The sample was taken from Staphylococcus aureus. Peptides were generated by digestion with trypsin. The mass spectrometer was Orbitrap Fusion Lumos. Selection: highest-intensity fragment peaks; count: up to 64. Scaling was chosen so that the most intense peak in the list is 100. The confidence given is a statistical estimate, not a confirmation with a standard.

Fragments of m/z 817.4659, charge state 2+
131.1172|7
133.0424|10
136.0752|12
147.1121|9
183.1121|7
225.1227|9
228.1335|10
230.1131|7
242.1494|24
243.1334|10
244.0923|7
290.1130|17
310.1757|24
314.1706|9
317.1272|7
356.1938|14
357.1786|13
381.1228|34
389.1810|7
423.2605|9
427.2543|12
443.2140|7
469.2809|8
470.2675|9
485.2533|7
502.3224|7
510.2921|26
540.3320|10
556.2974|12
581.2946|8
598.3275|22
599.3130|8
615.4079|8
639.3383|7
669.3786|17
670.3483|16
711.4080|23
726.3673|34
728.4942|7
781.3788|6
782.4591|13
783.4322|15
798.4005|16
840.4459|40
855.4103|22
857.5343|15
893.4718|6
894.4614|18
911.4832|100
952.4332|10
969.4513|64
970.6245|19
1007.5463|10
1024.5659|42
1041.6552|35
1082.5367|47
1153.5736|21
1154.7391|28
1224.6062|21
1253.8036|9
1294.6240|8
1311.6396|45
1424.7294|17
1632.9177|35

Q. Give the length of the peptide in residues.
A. Residue count: 14.

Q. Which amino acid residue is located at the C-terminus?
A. K = lysine.

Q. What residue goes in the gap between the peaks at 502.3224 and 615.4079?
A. Observed difference: 113.0855. Matching residue: leucine or isoleucine (L/I). Residue mass: 113.0841.

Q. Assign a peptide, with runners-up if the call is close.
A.
1. YGC[Carbamidomethyl]VLAIEILELLK	almost certain

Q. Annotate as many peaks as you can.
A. [(133.0424, "imm(C(cam))"), (136.0752, "imm(Y)"), (147.1121, "y(1)+"), (381.1228, "b(3)+"), (502.3224, "y(4)+"), (615.4079, "y(5)+"), (728.4942, "y(6)+"), (857.5343, "y(7)+"), (970.6245, "y(8)+"), (1041.6552, "y(9)+"), (1154.7391, "y(10)+"), (1253.8036, "y(11)+")]

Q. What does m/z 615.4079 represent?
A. At m/z 615.4079: y(5)+, corresponding to the last 5 residues (LELLK), charge 1+.

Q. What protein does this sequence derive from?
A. M42 family metallopeptidase (G0Z31_00755, A0AAP6W5P0), residues 185 to 198 (not unique: other genes encoding it, 6).